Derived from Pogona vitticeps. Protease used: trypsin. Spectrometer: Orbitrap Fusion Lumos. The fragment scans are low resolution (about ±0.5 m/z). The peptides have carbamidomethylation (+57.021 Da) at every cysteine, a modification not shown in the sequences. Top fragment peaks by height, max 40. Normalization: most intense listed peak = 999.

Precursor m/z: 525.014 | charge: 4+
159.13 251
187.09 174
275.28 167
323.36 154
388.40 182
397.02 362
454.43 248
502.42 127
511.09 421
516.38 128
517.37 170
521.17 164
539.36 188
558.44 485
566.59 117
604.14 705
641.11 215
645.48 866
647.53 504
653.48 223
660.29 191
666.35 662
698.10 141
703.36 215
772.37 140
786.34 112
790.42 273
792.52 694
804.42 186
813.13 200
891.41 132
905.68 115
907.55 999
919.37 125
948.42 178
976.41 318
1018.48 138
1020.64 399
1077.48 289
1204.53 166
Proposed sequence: TGEGKDDTSGELDFSGLLKK
Confidence in the match: firm, 99%
Mods: none
Calculated monoisotopic mass: 2096.0273 Da
Source protein: Myosin-binding protein C, fast-type isoform X1 (MYBPC2, A0A6J0UT60)
Protein positions: 170-189
Taxon: Pogona vitticeps
Neutral mass: 2096.027 Da
Annotated peaks: {"b2": 159.13, "y2": 275.28, "y6^2+": 323.36, "y3": 388.40, "y7^2+": 397.02, "y8^2+": 454.43, "y9^2+": 511.09, "b11^2+": 539.36, "y5": 558.44, "y10-H2O^2+": 566.59, "y11^2+ or y17^3+": 604.14, "y6": 645.48, "y12^2+": 647.53, "b13^2+": 653.48, "y19^3+": 666.35, "y13^2+": 698.10, "b7": 703.36, "b8-H2O": 786.34, "y7": 792.52, "b8": 804.42, "y15^2+": 813.13, "b9": 891.41, "y17^2+": 905.68, "y8": 907.55, "b10": 948.42, "b19^2+": 976.41, "y9": 1020.64, "b11": 1077.48}